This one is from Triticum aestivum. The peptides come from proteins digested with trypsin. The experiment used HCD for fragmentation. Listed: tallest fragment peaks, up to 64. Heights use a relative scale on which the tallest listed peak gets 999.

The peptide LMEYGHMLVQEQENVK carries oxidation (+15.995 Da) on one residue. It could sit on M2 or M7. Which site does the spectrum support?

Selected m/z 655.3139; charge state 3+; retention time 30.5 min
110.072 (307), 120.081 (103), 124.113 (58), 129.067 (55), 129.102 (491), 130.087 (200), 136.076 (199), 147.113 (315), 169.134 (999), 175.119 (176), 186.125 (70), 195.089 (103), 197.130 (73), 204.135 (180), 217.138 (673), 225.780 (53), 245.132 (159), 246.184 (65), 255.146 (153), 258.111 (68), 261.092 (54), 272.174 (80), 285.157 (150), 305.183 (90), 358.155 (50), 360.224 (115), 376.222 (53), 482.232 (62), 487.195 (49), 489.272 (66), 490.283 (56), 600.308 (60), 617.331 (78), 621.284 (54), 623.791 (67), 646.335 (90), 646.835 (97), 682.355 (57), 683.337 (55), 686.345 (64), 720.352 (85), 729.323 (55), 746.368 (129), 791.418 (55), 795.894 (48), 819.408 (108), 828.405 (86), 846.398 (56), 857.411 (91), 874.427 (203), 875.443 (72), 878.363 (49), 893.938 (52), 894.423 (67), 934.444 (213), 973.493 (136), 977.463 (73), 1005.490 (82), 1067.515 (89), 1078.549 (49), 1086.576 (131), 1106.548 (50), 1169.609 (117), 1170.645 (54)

Modification site M7, peptide LMEYGHM[Oxidation]LVQEQENVK. A fit to b2 at 245.132 and y13++ at 795.894 is obtained with M7 and not with M2.

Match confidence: very high, 99%
Assigned peaks: imm(H) = 110.072, y1-H2O = 129.102, y1-NH3 = 130.087, imm(Y) = 136.076, y1 = 147.113, a2 = 217.138, b2 = 245.132, y2 = 246.184, y3 = 360.224, int EYGH = 487.195, y4 = 489.272, y5-NH3 = 600.308, y5 = 617.331, b12-H2O++ = 729.323, y6 = 746.368, y13++ = 795.894, y7-NH3 = 857.411, y7 = 874.427, b7 = 878.363, y8 = 973.493, y9 = 1086.576